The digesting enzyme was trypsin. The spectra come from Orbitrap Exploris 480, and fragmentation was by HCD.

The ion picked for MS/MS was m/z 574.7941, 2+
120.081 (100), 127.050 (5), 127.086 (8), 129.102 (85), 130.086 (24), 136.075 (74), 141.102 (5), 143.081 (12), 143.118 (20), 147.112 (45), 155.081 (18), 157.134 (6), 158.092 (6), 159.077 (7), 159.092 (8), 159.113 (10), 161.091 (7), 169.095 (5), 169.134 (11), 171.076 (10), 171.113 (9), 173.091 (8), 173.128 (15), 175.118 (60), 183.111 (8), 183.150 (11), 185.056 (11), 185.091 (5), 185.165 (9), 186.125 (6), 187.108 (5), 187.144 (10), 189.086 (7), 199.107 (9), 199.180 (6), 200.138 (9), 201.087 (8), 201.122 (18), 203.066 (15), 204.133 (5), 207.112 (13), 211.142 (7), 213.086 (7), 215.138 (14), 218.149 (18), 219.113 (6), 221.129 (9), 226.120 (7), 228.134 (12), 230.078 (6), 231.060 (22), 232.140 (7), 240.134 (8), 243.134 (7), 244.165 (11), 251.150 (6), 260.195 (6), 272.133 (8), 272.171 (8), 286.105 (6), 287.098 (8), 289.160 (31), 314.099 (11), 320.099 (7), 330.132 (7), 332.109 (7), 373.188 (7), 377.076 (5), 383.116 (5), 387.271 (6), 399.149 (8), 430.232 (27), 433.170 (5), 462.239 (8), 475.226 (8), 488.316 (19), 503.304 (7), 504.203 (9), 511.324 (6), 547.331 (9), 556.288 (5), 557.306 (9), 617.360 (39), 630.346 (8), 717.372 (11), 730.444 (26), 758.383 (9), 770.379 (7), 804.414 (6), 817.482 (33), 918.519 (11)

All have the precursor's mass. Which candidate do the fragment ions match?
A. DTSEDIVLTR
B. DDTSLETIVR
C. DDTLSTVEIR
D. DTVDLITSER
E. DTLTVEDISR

Answer B: DDTSLETIVR.

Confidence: confident
Interpreted peaks: y1-NH3 at 158.092, y1 at 175.118, a2 at 203.066, b2 at 231.060, b3-H2O at 314.099, b3 at 332.109, y3 at 387.271, y4 at 488.316, y5 at 617.360, y6 at 730.444, y7 at 817.482, y8 at 918.519